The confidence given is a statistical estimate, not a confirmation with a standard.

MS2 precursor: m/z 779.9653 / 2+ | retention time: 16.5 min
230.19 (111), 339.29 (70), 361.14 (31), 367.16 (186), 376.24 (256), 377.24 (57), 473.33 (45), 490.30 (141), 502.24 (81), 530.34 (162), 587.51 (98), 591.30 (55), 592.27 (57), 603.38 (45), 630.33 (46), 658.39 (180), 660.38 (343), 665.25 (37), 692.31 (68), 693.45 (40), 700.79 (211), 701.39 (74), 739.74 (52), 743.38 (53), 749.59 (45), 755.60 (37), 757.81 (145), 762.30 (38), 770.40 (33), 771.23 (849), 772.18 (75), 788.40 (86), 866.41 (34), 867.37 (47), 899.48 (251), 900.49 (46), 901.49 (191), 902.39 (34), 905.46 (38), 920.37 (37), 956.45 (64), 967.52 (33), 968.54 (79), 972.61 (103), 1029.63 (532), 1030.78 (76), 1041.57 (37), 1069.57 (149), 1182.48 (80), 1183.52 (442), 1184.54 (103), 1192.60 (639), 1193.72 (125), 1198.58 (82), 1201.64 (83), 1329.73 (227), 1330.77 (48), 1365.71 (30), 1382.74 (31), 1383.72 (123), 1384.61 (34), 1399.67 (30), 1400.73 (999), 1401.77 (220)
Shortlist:
- [+229.1629]-HYGALQGLNK[+229.1629] (99%)
Mods: a TMT 6/10/11-plex tag on the N-terminus and a TMT 6/10/11-plex tag on K10
Molecular formula: C65[13C]8H117N17[15N]2O18
Calculated monoisotopic mass: 1557.9033 Da
Cleavages seen: 9 of 9
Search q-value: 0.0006
Organism: Escherichia coli
Residues the ladder does not order: none
Fragment matches: 771.23 is precursor-H2O++, 1192.60 is y9, 1029.63 is y8, 1183.52 is b9, 660.38 is y4, 376.24 is y1, 899.48 is b6, 901.49 is y6, 367.16 is b1, 658.39 is b4, 530.34 is b2, 1069.57 is b8, 490.30 is y2, 1193.72 is y9 M+1, 1184.54 is b9 M+1, 972.61 is y7, 788.40 is y5, 502.24 is a2, 1030.78 is y8 M+1, 339.29 is a1, 956.45 is b7, 592.27 is b9++, 377.24 is y1 M+1, 743.38 is a5, 630.33 is a4, 900.49 is b6 M+1, 603.38 is y3, 473.33 is y2-NH3, 1041.57 is a8, 902.39 is y6 M+1, 770.40 is y5-H2O

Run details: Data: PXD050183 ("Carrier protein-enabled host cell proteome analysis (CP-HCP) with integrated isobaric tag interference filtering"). Taxon: Escherichia coli. Cleaved with trypsin. Instrument = Orbitrap Fusion; fragmentation = CID. Fragment masses are of low resolution, good to about 0.5 m/z.